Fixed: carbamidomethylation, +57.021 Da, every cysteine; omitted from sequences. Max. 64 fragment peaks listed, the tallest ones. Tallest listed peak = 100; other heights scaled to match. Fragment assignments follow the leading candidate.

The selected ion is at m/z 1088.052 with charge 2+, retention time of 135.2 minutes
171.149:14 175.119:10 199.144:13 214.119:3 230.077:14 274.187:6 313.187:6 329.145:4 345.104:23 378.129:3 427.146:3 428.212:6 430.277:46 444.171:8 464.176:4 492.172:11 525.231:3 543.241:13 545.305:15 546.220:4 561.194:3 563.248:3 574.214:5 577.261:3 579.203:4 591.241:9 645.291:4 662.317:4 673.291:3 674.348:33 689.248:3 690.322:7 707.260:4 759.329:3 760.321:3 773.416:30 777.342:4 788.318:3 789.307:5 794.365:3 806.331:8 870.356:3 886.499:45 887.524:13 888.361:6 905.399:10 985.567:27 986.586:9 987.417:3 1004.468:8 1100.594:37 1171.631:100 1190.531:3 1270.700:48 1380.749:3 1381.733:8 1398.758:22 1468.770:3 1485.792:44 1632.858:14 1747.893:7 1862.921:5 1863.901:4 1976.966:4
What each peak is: 1171.631 -> y11, 1270.700 -> y12, 430.277 -> y4, 886.499 -> y8, 1485.792 -> y14, 1100.594 -> y10, 674.348 -> y6, 773.416 -> y7, 985.567 -> y9, 345.104 -> int NDD, 1398.758 -> y13, 545.305 -> y5, 171.149 -> a2, 230.077 -> int ND, 1632.858 -> y15, 199.144 -> b2, 543.241 -> b5, 492.172 -> int NDDF, 905.399 -> b8, 175.119 -> y1, 1381.733 -> y13-NH3, 1004.468 -> b9, 444.171 -> int VNDD, 1747.893 -> y16, 313.187 -> b3, 428.212 -> b4, 274.187 -> y2, 1862.921 -> y17, 777.342 -> b7, 1976.966 -> y18, 329.145 -> int VND, 1190.531 -> b11, 525.231 -> b5-H2O, 378.129 -> int DDF, 759.329 -> b7-H2O, 1468.770 -> y14-NH3, 760.321 -> b7-NH3, 214.119 -> int VN, 1380.749 -> y13-H2O
Candidate sequences:
  VVNDDFSQVADVLVEDGVVR	99%
Modified residues: none; Molecular formula: C94H151N25O34; Calculated mass: 2174.0855 Da; Matched intensity: 84%; Backbone bonds with an ion: 17 of 19; Neutral mass: 2174.089 Da; Residues whose order the peaks leave open: G17-V18

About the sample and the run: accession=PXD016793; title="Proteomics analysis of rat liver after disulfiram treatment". The analysed material came from Rattus norvegicus. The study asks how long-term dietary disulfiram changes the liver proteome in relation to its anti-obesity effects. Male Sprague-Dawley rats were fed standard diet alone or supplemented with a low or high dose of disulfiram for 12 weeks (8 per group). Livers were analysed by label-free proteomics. For digestion, trypsin was used. Acquisition details: instrument Q Exactive, fragmentation HCD.